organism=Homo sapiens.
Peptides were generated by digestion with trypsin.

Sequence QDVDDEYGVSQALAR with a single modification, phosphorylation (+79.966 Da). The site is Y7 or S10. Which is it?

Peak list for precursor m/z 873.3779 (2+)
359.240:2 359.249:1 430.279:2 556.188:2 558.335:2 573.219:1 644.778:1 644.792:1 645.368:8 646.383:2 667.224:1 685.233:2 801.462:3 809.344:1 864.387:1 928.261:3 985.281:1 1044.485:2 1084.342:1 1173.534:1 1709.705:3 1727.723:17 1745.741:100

Y7 is the modified position, so the peptide reads QDVDDEY(ph)GVSQALAR. Supporting ion data: y6 at 645.368 and y8 at 801.462. Fit: Y7, not S10.

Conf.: very strong
Ion assignments:
* 359.240 = y3
* 430.279 = y4
* 558.335 = y5
* 645.368 = y6
* 801.462 = y8
* 1044.485 = y9
* 1173.534 = y10
* 644.778 = y11++
* 809.344 = y14++
* 573.219 = b5
* 556.188 = b5-NH3
* 685.233 = b6-NH3
* 928.261 = b7-NH3
* 985.281 = b8-NH3
* 1084.342 = b9-NH3
* 1745.741 = precursor